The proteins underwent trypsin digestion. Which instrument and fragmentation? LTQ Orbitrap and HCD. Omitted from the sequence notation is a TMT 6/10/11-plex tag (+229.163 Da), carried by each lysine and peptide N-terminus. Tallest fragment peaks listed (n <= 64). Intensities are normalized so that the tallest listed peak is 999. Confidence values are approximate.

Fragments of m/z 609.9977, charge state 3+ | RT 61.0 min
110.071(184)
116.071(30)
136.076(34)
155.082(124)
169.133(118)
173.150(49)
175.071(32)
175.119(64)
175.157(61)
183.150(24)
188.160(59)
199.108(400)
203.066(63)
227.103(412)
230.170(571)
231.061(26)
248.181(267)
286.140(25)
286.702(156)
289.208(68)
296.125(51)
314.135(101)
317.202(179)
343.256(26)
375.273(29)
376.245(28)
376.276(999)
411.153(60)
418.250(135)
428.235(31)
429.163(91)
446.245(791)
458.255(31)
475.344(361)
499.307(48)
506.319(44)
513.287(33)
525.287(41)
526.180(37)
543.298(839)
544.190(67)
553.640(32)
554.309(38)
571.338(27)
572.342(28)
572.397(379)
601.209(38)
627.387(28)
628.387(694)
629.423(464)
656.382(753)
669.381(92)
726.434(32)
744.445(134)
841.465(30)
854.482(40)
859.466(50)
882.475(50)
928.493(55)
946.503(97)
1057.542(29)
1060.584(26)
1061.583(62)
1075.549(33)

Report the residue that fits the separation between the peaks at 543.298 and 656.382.
Measured gap 113.084 versus residue mass 113.084: a match to leucine or isoleucine (L/I).

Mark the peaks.
y1 376.276 | y2 475.344 | y3 572.397 | y3^2+ 286.702 | y4 629.423 | y5 744.445 | y6 859.466 | y7 946.503 | y8 1075.549 | b1 317.202 | b2 446.245 | b3 543.298 | b4 656.382 | b6 882.475 | y5-H2O 726.434 | y6-H2O 841.465 | y7-H2O 928.493 | y8-H2O 1057.542 | b2-H2O 428.235 | b3-H2O 525.287 | a1 289.208 | a2 418.250 | a4 628.387 | a6 854.482 | internal-GP 155.082 | internal-SN(deam)-CO 175.071 | internal-EP-CO 199.108 | internal-SN(deam) 203.066 | internal-EP 227.103 | internal-N(deam)D 231.061 | internal-PES-H2O 296.125 | internal-PES 314.135 | internal-PESN(deam) 429.163 | internal-PESN(deam)D 544.190 | internal-PESN(deam)DG 601.209 | cleaved tag 230.170

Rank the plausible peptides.
SEPIPESN(deam)DGPVK
Reliability: very strong, 99%
Close rivals: nothing close

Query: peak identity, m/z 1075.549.
m/z 1075.549 is labelled y8, which refers to the last 8 residues (ESNDGPVK), charge 1+.

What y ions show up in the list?
y1, y2, y3, y4, y5, y6, y7 and y8.

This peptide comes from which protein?
Protein disulfide-isomerase A3 (PDIA3, P30101), residues 367 to 379.

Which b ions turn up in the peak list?
b1, b2, b3, b4 and b6.